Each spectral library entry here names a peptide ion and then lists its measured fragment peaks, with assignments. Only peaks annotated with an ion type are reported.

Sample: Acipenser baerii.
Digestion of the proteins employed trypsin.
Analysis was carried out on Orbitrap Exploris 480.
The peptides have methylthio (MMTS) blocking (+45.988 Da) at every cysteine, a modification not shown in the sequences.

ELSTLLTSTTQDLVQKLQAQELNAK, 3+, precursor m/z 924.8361
147.113 | 6 "y1"; 171.076 | 8 "internal ST-18"; 189.087 | 6 "internal ST"; 215.139 | 56 "a2"; 225.123 | 10 "b2-18"; 243.133 | 23 "b2"; 302.172 | 7 "a3"; 315.167 | 5 "y3-17"
332.193 | 18 "y3"; 413.203 | 28 "b4-18"; 431.214 | 10 "b4"; 445.274 | 16 "y4"; 526.288 | 19 "b5-18"; 544.300 | 10 "b5"; 574.320 | 14 "y5"; 685.353 | 7 "y6-17"
702.379 | 13 "y6"; 773.414 | 26 "y7"; 884.453 | 9 "y8-17"; 901.475 | 24 "y8"; 1014.557 | 30 "y9"; 1142.652 | 28 "y10"; 1253.684 | 16 "y11-17"; 1270.710 | 37 "y11"
1369.777 | 27 "y12"; 1482.865 | 6 "y13"; 1597.880 | 21 "y14"; 1725.948 | 7 "y15"; 1826.998 | 20 "y16"; 1910.026 | 6 "y17-18"; 1928.045 | 24 "y17"; 1997.062 | 8 "y18-18"
2015.075 | 54 "y18"; 2098.106 | 17 "y19-18"; 2116.120 | 100 "y19"; 2211.196 | 19 "y20-18"; 2229.203 | 76 "y20"; 2342.285 | 26 "y21"; 2443.334 | 10 "y22"; 2530.376 | 22 "y23"
Posterior probability: 99%

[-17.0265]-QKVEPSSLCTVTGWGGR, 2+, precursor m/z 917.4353
240.134 | 22 "b2"; 321.192 | 13 "b3-18"; 339.203 | 15 "b3"; 440.251 | 6 "a4"; 468.247 | 19 "b4"; 532.270 | 7 "y5"; 633.313 | 16 "y6"; 732.374 | 6 "y7"
833.430 | 12 "y8"; 982.420 | 27 "y9"; 1095.510 | 15 "y10"; 1182.542 | 17 "y11"; 1366.625 | 100 "y13"
Posterior probability: 99%

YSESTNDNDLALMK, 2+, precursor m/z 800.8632
136.076 | 100 "imm(Y)"; 147.113 | 49 "y1"; 189.086 | 13 "internal ST"; 217.082 | 18 "internal SE"; 223.108 | 33 "a2"; 233.096 | 29 "b2-18"; 251.098 | 22 "b2"; 278.153 | 29 "y2"
362.133 | 19 "b3-18"; 380.148 | 7 "b3"; 391.238 | 18 "y3"; 462.275 | 24 "y4"; 575.359 | 15 "y5"; 804.426 | 15 "y7"; 919.454 | 32 "y8"; 1033.501 | 45 "y9"
1134.549 | 38 "y10"; 1221.577 | 61 "y11"; 1350.615 | 26 "y12"
Posterior probability: 99%

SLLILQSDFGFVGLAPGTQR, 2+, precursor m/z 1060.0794
120.081 | 9 "imm(F)"; 173.128 | 13 "a2"; 175.119 | 9 "y1"; 201.123 | 35 "b2"; 227.174 | 10 "internal LL"; 242.150 | 7 "internal LQ"; 296.195 | 8 "b3-18"; 303.177 | 3 "y2"
314.207 | 73 "b3"; 329.182 | 2 "internal LQS"; 340.260 | 3 "internal LLI"; 355.235 | 3 "internal ILQ"; 399.295 | 8 "a4"; 409.280 | 7 "b4-18"; 427.292 | 33 "b4"; 444.211 | 3 "internal LQSD"
558.300 | 100 "y5"; 629.339 | 46 "y6"; 742.426 | 8 "y7"; 799.442 | 66 "y8"; 898.509 | 32 "y9"; 1045.579 | 18 "y10"; 1102.600 | 47 "y11"; 1249.665 | 49 "y12"
1364.694 | 31 "y13"; 1433.725 | 4 "y14-18"; 1451.729 | 80 "y14"; 1561.762 | 19 "y15-18"; 1579.784 | 53 "y15"; 1692.866 | 48 "y16"; 1805.952 | 5 "y17"
Posterior probability: 99%